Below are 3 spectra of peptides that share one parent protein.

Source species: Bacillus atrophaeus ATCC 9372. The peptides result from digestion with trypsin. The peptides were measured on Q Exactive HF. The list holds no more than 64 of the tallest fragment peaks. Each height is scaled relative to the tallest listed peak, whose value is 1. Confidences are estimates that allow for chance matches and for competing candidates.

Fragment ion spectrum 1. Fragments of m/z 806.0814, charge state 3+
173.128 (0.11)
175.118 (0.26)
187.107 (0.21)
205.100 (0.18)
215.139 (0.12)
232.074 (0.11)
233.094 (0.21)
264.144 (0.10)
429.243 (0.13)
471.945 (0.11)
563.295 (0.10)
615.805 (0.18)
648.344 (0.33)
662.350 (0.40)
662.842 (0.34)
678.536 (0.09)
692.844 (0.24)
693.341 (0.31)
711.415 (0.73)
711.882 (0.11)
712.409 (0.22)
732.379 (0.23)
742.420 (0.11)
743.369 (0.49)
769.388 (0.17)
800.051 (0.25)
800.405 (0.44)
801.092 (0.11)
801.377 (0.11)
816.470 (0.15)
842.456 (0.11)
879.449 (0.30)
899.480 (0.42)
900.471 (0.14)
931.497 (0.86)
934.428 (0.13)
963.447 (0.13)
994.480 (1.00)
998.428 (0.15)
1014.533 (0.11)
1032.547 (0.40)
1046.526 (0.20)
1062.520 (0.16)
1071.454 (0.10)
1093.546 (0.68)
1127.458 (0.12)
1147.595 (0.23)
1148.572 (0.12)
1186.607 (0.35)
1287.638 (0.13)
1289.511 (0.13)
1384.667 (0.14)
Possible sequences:
1) GYRVNIIDTPGHVDFTVEVER (99%)
Annotated peaks: [(994.48, "y8"), (931.50, "b8"), (1093.55, "y9"), (743.37, "y13²⁺"), (800.41, "prec-NH3³⁺"), (1032.55, "b9"), (662.35, "b12²⁺"), (1186.61, "b11"), (693.34, "y12²⁺ isotope"), (879.45, "y7"), (175.12, "y1"), (692.84, "y12²⁺"), (732.38, "y6"), (615.81, "y10²⁺"), (769.39, "b14²⁺"), (816.47, "b7"), (1384.67, "y12"), (1287.64, "y11"), (711.88, "b13²⁺"), (1014.53, "b9-H2O")]

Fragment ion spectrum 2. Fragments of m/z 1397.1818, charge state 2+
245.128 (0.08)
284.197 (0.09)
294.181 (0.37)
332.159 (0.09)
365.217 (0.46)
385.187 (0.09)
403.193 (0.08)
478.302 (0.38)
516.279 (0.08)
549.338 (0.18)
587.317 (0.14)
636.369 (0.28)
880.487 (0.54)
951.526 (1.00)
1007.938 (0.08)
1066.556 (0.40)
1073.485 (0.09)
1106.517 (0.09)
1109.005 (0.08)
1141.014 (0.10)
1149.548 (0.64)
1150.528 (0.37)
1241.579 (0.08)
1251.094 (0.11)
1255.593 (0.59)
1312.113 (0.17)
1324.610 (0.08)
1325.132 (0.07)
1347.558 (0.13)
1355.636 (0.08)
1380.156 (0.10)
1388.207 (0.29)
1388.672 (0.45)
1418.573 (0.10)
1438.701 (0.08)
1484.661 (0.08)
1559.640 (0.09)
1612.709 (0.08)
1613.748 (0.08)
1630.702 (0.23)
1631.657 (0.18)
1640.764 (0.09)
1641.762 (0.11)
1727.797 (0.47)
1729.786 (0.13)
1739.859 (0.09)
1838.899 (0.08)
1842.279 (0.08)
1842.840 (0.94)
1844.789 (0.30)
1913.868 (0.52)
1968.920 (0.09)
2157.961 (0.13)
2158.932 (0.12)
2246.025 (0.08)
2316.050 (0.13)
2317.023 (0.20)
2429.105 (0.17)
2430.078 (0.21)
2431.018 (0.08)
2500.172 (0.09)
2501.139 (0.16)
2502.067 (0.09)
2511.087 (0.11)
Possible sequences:
1) GILPDSNEEVVRESSDDAPFSALAFK (99%)
Annotated peaks: [(951.53, "y9"), (1842.84, "b17"), (1149.55, "y21²⁺"), (1255.59, "y23²⁺"), (880.49, "y8"), (1913.87, "b18"), (1727.80, "b16"), (365.22, "y3"), (1388.67, "prec-NH3²⁺"), (1066.56, "y10"), (478.30, "y4"), (294.18, "y2"), (636.37, "y6"), (549.34, "y5"), (1312.11, "y24²⁺"), (2429.11, "b23"), (587.32, "int(PFSALA)"), (2316.05, "b22"), (2157.96, "b20"), (1641.76, "y15 isotope"), (1141.01, "y21-NH3²⁺"), (284.20, "b3"), (1640.76, "y15"), (332.16, "int(PFS)"), (1739.86, "y16"), (2500.17, "b24"), (1241.58, "b24-H2O²⁺"), (1838.90, "y17"), (1438.70, "b13"), (516.28, "int(PFSAL)"), (245.13, "int(PF)"), (403.19, "int(APFS)"), (1484.66, "y14"), (1355.64, "y13")]

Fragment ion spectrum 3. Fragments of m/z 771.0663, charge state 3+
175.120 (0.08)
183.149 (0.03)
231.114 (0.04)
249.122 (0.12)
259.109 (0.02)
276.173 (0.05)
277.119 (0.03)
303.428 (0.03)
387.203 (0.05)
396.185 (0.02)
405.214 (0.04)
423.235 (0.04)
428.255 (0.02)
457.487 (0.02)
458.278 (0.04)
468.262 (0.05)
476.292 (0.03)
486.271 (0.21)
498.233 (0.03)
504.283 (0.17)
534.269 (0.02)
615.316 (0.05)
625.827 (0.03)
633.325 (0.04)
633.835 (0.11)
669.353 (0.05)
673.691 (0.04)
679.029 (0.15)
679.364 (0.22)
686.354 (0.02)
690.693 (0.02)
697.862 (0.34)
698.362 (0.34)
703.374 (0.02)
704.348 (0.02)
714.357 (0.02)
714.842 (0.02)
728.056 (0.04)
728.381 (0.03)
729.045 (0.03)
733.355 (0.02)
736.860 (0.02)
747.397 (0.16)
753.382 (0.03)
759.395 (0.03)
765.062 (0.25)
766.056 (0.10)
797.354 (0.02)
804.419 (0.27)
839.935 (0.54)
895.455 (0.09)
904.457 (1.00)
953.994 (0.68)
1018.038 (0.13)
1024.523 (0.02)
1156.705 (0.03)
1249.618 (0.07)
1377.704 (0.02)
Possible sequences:
1) EFKVEANVGAPQVAYRETFR (99%)
Annotated peaks: [(904.46, "y16²⁺"), (953.99, "y17²⁺"), (839.94, "y15²⁺"), (698.36, "y12²⁺ isotope"), (697.86, "y12²⁺"), (804.42, "y14²⁺"), (765.06, "prec-H2O³⁺"), (679.36, "y18³⁺ isotope"), (486.27, "b4-H2O"), (504.28, "b4"), (747.40, "y13²⁺"), (679.03, "y18³⁺"), (1018.04, "y18²⁺"), (249.12, "a2"), (633.84, "y10²⁺"), (895.46, "y16-H2O²⁺"), (175.12, "y1"), (387.20, "b3-H2O"), (669.35, "y11²⁺"), (276.17, "int(FK)"), (615.32, "b5-H2O"), (633.33, "b5"), (423.24, "y3"), (728.06, "y19³⁺"), (405.21, "b3"), (277.12, "b2"), (1377.70, "y12-NH3"), (686.35, "b6-H2O"), (259.11, "b2-H2O"), (1024.52, "y8-NH3"), (534.27, "y4-H2O")]

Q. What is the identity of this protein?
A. Elongation factor G (fusA, A0ABN3ZF15).

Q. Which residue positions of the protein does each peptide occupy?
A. GYRVNIIDTPGHVDFTVEVER (74-94), GILPDSNEEVVRESSDDAPFSALAFK (289-314), EFKVEANVGAPQVAYRETFR (467-486).

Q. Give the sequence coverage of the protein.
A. In residues: 67 of 692, or 10%.